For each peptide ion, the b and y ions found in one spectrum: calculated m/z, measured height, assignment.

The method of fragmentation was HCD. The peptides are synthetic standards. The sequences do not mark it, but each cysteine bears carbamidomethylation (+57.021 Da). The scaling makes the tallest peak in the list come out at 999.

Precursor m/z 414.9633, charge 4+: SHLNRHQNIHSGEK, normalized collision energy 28
147.113 230 y1
225.098 649 b2
279.138 100 y5^2+
329.834 80 b8^3+
333.177 80 y3
338.182 70 b3
373.196 80 b6^2+
413.215 150 b10^3+
420.209 559 y4
437.226 100 b7^2+
440.557 140 y11^3+
442.225 100 b11^3+
461.233 50 b12^3+
478.252 999 y12^3+
494.247 569 b8^2+
504.247 250 b13^3+
523.938 100 y13^3+
550.789 240 b9^2+
557.268 210 y5
660.332 50 y11^2+

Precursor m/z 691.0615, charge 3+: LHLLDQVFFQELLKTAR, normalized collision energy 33
175.119 220 y1
246.156 40 y2
251.150 999 b2
347.204 210 y3
364.234 400 b3
475.299 270 y4
553.322 120 y9^2+
588.383 280 y5
592.345 40 b5
626.856 170 y10^2+
676.390 90 y11^2+
701.467 230 y6
720.404 200 b6
740.420 90 y12^2+
797.933 170 y13^2+
798.943 30 b13^2+
819.472 310 b7
830.509 330 y7
854.475 220 y14^2+
911.017 360 y15^2+
958.568 320 y8
966.541 190 b8
1105.636 320 y9
1252.705 290 y10
1351.773 50 y11

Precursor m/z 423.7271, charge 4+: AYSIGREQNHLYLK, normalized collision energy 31
147.113 609 y1
235.108 230 b2
260.197 350 y2
337.205 120 y5^2+
394.227 10 y6^2+
419.895 60 y10^3+
423.260 400 y3
453.227 140 b8^2+
457.589 170 y11^3+
458.256 40 y7^2+
486.600 559 y12^3+
536.344 230 y4
540.955 50 y13^3+
629.339 999 y10^2+
648.346 40 b6
673.403 50 y5
685.881 270 y11^2+
729.397 380 y12^2+

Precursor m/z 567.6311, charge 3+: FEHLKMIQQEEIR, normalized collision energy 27
175.119 243 y1
277.118 229 b2
288.203 486 y2
393.702 81 b6^2+
414.177 202 b3
417.246 216 y3
450.244 121 b7^2+
514.273 81 b8^2+
527.261 148 b4
546.288 472 y4
578.303 67 b9^2+
587.816 283 y9^2+
644.358 540 y10^2+
655.356 81 b5
674.347 621 y5
707.345 135 b11^2+
712.888 999 y11^2+
777.409 135 y12^2+
786.397 175 b6
802.405 256 y6
899.481 175 b7
915.489 67 y7
1046.530 94 y8
1174.625 54 y9

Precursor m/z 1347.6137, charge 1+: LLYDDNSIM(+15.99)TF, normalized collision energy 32
166.086 64 y1
227.175 999 b2
267.134 107 y2
390.239 204 b3
414.169 398 y3
505.266 376 b4
620.293 494 b5
734.336 236 b6
821.368 591 b7
934.452 64 b8

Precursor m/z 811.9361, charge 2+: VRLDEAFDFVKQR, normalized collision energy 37
175.119 979 y1
256.177 140 b2
303.178 180 y2
431.272 130 y3
484.288 529 b4
613.330 130 b5
677.409 969 y5
939.505 170 y7
946.463 999 b8
1010.542 260 y8
1093.531 230 b9
1139.584 350 y9
1192.600 180 b10
1254.611 200 y10
1367.695 280 y11

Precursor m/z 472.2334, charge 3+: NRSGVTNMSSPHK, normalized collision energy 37
147.113 110 y1
208.106 30 b4^2+
234.632 20 y4^2+
271.151 110 b2
284.172 470 y2
308.164 90 b6^2+
358.183 60 b3
381.224 719 y3
415.205 859 b4
468.257 190 y4
514.273 999 b5
555.289 679 y5
615.321 310 b6
686.329 320 y6
729.364 739 b7
800.372 140 y7
901.420 20 y8

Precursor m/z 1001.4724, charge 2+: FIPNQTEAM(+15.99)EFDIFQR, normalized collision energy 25
261.160 10 b2
303.178 10 y2
450.246 40 y3
563.330 20 y4
678.357 20 y5
825.425 20 y6
871.396 999 y14^2+
954.468 20 y7
1101.503 20 y8
1172.541 30 y9
1301.583 30 y10
1402.631 30 y11
1741.785 30 y14